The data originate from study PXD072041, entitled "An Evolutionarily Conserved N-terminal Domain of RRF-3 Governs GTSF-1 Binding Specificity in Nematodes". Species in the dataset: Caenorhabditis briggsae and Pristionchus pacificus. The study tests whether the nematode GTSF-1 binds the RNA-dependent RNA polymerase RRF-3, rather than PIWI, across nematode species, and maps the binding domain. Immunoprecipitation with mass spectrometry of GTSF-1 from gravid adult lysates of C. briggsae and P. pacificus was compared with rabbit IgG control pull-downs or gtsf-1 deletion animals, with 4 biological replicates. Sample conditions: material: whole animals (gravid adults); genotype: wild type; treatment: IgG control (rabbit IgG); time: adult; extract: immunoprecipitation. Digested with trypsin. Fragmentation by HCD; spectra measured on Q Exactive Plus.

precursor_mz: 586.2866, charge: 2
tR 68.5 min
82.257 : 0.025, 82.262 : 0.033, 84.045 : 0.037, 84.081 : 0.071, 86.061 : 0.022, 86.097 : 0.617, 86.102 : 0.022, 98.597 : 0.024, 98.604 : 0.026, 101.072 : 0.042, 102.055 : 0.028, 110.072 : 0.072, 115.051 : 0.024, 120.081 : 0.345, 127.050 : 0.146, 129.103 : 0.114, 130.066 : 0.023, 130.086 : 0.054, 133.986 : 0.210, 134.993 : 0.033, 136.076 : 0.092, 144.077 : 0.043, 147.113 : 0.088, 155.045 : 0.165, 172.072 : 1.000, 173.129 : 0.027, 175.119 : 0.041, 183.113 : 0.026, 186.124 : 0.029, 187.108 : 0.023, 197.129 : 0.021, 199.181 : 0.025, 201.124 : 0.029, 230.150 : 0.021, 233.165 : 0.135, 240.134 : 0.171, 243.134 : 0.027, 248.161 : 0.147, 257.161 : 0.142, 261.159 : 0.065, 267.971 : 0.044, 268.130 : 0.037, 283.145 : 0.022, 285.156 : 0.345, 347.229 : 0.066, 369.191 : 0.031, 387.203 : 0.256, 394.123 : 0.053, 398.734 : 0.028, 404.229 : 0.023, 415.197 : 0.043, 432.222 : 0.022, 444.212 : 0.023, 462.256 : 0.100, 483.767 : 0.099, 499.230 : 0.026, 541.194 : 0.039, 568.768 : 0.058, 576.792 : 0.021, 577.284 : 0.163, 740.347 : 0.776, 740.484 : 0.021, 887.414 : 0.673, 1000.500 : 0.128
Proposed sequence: GNLFYDDVTK (0.99)
Molecular formula: C53H78N12O18 | Precursor mass error: +2.5 ppm | Matched intensity: 77% | Protein: 4-hydroxyphenylpyruvate dioxygenase (WBGene00104519, A0A8R1YFM2) | Protein positions: 378-387 | Stretches of unproven order: G1-N2
Labelled peaks:
y1: 147.113
y2: 248.161
y3: 347.229
y4: 462.256
y5: 577.284
y6: 740.347
y7: 887.414
y7^2: 444.212
y8: 1000.500
b2: 172.072
b3: 285.156
b4: 432.222
y1-18: 129.103
y1-17: 130.086
y2-18: 230.150
b2-17: 155.045
b3-17: 268.130
b4-17: 415.197
a2: 144.077
a3: 257.161
a4: 404.229
int(VT-28): 173.129
int(VT-18): 183.113
int(VT): 201.124
int(LF-28): 233.165
int(LF): 261.159
int(YDD): 394.123
int(FYDD): 541.194
imm K-17: 84.081
imm L/I: 86.097
imm F: 120.081
imm Y: 136.076